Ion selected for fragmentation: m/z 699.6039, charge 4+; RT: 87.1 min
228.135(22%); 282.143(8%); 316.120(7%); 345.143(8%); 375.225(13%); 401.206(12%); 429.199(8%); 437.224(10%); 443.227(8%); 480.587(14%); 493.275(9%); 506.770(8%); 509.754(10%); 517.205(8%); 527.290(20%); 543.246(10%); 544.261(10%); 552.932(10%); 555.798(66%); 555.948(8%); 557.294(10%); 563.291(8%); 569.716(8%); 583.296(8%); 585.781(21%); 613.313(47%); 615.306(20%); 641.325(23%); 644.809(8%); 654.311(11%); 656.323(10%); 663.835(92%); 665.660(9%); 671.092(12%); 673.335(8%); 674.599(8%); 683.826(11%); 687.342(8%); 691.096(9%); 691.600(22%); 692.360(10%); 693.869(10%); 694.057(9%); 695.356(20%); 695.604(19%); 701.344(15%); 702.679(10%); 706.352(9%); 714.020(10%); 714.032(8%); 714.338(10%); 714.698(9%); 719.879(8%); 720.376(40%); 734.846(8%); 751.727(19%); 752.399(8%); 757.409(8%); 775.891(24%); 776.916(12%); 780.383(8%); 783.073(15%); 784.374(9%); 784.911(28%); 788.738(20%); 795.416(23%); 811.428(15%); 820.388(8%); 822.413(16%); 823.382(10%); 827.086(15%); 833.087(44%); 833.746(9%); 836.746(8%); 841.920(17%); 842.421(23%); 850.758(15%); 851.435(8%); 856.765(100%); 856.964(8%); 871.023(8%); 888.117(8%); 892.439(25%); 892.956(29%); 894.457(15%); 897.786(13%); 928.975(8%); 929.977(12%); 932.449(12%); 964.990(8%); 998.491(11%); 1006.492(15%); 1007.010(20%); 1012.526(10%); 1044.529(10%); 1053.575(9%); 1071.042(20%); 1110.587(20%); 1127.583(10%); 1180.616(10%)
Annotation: y_3 +LDK = 375.225; y_5 +HE = 641.325; y_7 +GI = 811.428; y_9 +GK(cam) = 1053.575; y_9++ = 527.290; y_10 +G = 1110.587; y_10++ = 555.798; y_11++ +D = 613.313; y_12++ +T = 663.835; y_13++ +L = 720.376; y_13+++ = 480.587; y_15++ +DQ = 841.920; y_16++ +T = 892.439; y_18++ +DL = 1006.492; y_19+++ +K = 714.032; y_20+++ +I = 751.727; y_22+++ +DE = 833.087; y_23+++ +A = 856.765; y_24+++ +L = 894.457; y_24++++ = 671.092; b_2 +NL = 228.135; b_5 +ADE = 543.246; b_6 +I = 656.323; b_9 +KDL = 1012.526; b_9++ = 506.770; b_10++ +T = 557.294; y_14-NH3++ = 775.891; b_3-NH3 = 282.143; precursor-NH3++++ = 695.356; internal LADE = 429.199; internal IHEL = 493.275; precursor-NH3++++ 13C = 695.604; y_15++ 13C = 842.421
Candidate: NLADEIKDLTDQLTDGGK(cam)GIHELDK
Probability correct: 70%
Measured neutral mass: 2794.386 Da

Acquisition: organism=Adineta vaga. Sample details: material: whole animal soluble protein extract. Protein cleavage by trypsin. Acquired on timsTOF Pro.